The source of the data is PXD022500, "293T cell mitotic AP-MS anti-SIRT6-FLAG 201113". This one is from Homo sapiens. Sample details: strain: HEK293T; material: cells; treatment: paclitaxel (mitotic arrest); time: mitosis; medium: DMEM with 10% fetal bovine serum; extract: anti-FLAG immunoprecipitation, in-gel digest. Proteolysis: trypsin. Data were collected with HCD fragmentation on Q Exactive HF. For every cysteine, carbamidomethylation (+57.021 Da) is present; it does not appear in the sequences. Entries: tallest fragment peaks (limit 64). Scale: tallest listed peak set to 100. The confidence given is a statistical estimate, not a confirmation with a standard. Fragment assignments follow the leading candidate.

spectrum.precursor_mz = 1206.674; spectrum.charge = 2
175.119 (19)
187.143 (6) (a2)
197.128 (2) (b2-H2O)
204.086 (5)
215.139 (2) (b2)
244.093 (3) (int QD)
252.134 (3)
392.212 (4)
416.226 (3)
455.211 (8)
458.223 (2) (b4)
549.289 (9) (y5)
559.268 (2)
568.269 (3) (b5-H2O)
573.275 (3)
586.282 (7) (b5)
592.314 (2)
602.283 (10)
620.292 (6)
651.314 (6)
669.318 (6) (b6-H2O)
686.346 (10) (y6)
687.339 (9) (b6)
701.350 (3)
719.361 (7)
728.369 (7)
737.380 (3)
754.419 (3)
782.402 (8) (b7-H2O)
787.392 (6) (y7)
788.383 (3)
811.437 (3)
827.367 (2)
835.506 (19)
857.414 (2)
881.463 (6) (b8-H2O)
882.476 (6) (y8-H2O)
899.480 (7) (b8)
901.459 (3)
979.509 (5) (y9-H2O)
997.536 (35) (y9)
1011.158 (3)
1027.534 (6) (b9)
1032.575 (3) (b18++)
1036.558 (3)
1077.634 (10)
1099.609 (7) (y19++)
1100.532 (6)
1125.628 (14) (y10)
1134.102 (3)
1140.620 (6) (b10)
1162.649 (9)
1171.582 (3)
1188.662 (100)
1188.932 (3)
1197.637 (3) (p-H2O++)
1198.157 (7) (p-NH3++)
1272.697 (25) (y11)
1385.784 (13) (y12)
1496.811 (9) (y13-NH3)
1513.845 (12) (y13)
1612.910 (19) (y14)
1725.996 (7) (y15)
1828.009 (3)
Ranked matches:
#1 TLQDQTLVQIFKPLTHSLSDK, probable
Molecular formula: C108H178N28O34
Monoisotopic mass: 2411.3060 Da
Matched intensity: 49%
Bond coverage: 14 of 20
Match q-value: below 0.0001
Protein: PHD finger protein 3 (PHF3, Q92576)
Residues: 579-599
Taxon: Homo sapiens
Residues the ladder does not order: T1-L2, Q3-D4, P13-L14, S17-L18, S19-K21